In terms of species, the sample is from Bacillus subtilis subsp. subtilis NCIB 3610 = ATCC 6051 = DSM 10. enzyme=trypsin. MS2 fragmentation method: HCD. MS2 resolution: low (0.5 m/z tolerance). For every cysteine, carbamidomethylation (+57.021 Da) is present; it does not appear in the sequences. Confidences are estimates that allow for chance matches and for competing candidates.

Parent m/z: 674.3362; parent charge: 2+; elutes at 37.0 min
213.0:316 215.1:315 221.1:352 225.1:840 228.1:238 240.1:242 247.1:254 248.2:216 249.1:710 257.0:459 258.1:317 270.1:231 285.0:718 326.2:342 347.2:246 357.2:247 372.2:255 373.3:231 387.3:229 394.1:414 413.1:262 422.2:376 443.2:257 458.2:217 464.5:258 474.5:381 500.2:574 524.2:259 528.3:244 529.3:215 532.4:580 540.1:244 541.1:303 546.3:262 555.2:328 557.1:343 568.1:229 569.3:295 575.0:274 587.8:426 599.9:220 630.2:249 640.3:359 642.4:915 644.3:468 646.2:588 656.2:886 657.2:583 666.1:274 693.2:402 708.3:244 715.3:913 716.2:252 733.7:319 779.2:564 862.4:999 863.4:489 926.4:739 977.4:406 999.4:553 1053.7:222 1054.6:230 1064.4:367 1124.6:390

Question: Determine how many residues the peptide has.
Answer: The peptide has 11 residues.

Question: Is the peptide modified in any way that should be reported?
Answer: Yes, report oxidation on M10.

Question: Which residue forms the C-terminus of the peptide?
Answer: It is arginine (R).

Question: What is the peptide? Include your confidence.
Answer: {"GVQHFASLWM[Oxidation]R": "almost certain, 98%"}

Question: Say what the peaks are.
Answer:
708.3: y5
779.2: y6
926.4: y7
532.4: y8^2
285.0: b3
422.2: b4
569.3: b5
640.3: b6
257.0: a3
666.1: prec-NH3^2

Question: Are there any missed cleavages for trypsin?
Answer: None were missed.

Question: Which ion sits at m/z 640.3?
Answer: The ion at m/z 640.3 is b6, corresponding to the first 6 residues (GVQHFA), charge 1+.